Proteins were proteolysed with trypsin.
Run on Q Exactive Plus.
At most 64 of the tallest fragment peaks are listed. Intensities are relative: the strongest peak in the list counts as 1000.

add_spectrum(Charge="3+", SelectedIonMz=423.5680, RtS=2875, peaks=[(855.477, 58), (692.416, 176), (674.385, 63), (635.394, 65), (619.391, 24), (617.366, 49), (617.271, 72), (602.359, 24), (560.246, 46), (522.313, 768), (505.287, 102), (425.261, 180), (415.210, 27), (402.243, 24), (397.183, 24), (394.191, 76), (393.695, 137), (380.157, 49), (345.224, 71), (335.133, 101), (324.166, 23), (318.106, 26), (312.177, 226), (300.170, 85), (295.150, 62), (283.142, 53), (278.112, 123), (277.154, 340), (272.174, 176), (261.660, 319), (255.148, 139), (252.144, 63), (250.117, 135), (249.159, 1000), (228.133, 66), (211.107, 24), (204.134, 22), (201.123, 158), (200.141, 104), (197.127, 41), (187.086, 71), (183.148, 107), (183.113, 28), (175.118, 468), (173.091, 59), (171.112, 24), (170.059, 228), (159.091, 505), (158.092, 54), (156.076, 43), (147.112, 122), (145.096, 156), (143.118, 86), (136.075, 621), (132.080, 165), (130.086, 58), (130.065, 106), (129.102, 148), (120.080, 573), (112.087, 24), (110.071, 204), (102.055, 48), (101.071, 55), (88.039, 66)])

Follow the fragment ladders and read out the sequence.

Precursor at m/z 423.5680 and 3+, hence neutral mass 1267.682 Da.

Beginning at water plus a proton (19.018), read the y ions from the C-terminus:
y1 175.118: +156.100 = R
y2 312.177: +137.059 = H
y3 425.261: +113.084 = L/I
y4 522.313: +97.052 = P
y5 635.394: +113.081 = L/I
y6 692.416: +57.022 = G
y7 855.477: +163.061 = Y
Step from the final y ion to the whole peptide (MH+): 413.21 = an open gap

These singly charged ions give only part of the sequence: [gap 413.21]YGLPLHR. Any L could be I.

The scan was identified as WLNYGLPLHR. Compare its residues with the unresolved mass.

Gap 413.21 -> WLN (413.206)
The whole peptide comes to 1267.683 Da, against 1267.682 measured.

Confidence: 99%
Fragment annotation: y1 +R at 175.118, y2 +H at 312.177, y3 +L at 425.261, y4 +P at 522.313, y4++ at 261.660, y5 +L at 635.394, y6 +G at 692.416, y7 +Y at 855.477, b2 +WL at 300.170, y1-NH3 at 158.092, y2-NH3 at 295.150, y4-NH3 at 505.287, b3-NH3 at 397.183, b4-NH3 at 560.246, b5-NH3 at 617.271, a2 at 272.174, GL-CO internal at 143.118, GL internal at 171.112, LN internal at 228.133, NY-CO internal at 250.117, NY internal at 278.112, NYG internal at 335.133, imm(H) at 110.071, imm(R-NH3) at 112.087, imm(Y) at 136.075, imm(W) at 159.091